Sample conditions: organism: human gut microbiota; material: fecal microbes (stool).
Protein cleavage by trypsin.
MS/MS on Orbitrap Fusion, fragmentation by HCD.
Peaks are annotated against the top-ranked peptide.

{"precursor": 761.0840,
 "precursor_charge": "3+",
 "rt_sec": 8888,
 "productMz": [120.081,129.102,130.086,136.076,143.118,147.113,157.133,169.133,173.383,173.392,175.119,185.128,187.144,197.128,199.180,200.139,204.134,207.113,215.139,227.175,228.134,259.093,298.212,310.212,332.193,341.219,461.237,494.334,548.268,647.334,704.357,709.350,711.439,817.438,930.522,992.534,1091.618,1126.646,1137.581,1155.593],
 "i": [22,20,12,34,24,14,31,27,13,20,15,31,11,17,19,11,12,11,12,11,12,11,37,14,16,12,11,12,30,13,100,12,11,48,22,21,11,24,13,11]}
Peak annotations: 147.113: y1 | 204.134: y2 | 332.193: y4 | 461.237: y5 | 548.268: y6 | 647.334: y7 | 704.357: y8 | 817.438: y9 | 930.522: y10 | 1126.646: y12 | 185.128: b2 | 298.212: b3 | 711.439: b7 | 1155.593: b11 | 129.102: y1-H2O | 130.086: y1-NH3 | 494.334: b5-H2O | 1137.581: b11-H2O | 157.133: a2 | 169.133: int PV-CO | 187.144: int LT-CO | 197.128: int PV | 199.180: int IL-CO | 215.139: int LT | 227.175: int IL | 310.212: int PVI
Possible sequences:
1. AILLTAQENNSPVILGVSEGAGK | near certain, 99%
Formula: C99H169N27O34; Precursor error: -1.0 ppm; Matched intensity: 72%